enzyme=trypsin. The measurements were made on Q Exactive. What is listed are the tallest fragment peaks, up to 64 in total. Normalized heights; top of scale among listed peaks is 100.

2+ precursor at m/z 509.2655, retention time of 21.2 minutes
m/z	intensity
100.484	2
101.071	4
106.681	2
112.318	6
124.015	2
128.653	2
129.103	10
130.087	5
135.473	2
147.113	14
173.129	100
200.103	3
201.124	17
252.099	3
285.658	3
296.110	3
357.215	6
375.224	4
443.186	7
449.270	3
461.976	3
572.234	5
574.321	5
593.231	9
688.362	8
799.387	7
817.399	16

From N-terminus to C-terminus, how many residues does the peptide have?
9 amino acid residues.

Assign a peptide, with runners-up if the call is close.
- SLENAQEVK [99%]

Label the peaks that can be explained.
Q immonium: 101.071
y1-H2O: 129.103
y1-NH3: 130.087
y1: 147.113
a2: 173.129
internal-AQ: 200.103
b2: 201.124
y3-H2O: 357.215
y3: 375.224
internal-ENAQ: 443.186
y5: 574.321
y6: 688.362
y7-H2O: 799.387
y7: 817.399